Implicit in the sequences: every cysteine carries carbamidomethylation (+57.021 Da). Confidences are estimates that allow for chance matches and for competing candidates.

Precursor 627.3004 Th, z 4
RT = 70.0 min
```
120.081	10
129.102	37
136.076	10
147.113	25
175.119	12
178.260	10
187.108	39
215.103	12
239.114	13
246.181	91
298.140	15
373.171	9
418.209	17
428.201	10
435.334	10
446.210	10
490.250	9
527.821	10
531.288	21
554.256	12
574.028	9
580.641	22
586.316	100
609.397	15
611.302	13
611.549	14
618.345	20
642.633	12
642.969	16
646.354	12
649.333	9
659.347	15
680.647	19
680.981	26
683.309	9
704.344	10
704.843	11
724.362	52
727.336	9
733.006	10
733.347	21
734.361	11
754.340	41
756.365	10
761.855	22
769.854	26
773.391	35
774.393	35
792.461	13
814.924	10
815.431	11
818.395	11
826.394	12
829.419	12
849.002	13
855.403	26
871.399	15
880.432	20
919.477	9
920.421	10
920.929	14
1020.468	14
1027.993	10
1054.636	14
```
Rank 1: DVTHTLGMLDDNKM[Oxidation]DSVKEDVK 65%; else DVTHTLGM[Oxidation]LDDNKMDSVKEDVK 30%
Measured neutral mass: 2505.172 Da
Marked peaks, taking the likeliest candidate: y2 (246.181) | b7 (724.362) | b20+++ (754.340) | a2 (187.108) | y1-H2O (129.102) | b8 (855.403) | y13++ (769.854) | y1 (147.113) | y5 (618.345) | b3-H2O (298.140) | prec-CH4SO++++ isotope (611.549) | y16++ isotope (920.929) | prec-CH4SO++++ (611.302) | b5 (554.256) | y14++ (826.394) | b2 (215.103) | y16++ (920.421) | b8++ (428.201) | y4 (490.250) | int KED (373.171) | b6-H2O (649.333) | y8 (919.477)

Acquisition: Sample origin: Saccharomyces cerevisiae. Conditions of this sample: material: recombinant full-length Sgo1 with condensin holo-complex; treatment: BS3 crosslinking; extract: gel band, GluC then trypsin digest. Cleaved with trypsin. Note that the instrument was Orbitrap Fusion Lumos.